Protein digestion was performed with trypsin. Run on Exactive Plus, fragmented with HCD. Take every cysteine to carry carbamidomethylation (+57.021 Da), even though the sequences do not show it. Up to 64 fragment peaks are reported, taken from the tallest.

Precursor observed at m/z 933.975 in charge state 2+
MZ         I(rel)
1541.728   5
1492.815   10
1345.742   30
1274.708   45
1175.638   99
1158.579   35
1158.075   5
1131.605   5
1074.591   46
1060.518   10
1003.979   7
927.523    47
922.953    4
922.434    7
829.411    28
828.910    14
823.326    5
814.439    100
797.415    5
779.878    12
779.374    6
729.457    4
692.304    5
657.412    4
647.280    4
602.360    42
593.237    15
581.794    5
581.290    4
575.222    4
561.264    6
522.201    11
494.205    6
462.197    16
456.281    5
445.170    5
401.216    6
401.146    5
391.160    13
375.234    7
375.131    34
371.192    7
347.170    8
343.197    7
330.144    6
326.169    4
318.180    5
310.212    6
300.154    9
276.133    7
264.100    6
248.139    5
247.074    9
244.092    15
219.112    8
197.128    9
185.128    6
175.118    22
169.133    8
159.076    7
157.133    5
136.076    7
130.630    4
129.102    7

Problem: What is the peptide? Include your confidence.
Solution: MDQFAVTFLPDNITVR, 0.99

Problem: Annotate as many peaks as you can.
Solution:
y1 175.12
y3 375.23
y5 602.36
y7 814.44
y8 927.52
y9 1074.59
y10 1175.64
y11 1274.71
y12 1345.74
y13 1492.82
b2 247.07
b3 375.13
b4 522.20
b5 593.24
b6 692.30
y7-NH3 797.42
b5-H2O 575.22
a4 494.21
int. FA 219.11
int. DQ 244.09
int. QF-CO 248.14
int. QF 276.13
int. FAV 318.18
int. LPD 326.17
int. QFA 347.17
int. DQF 391.16
int. DQFA 462.20

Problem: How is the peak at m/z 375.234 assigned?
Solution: Assignment for m/z 375.234: y3, i.e. the last 3 residues (TVR), charge 1+.

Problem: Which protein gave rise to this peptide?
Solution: Ferredoxin (Moth_1200, Q2RJ75), residues 1 to 16; it is shared, with other genes numbering 1.

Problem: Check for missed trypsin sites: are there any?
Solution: No site was missed.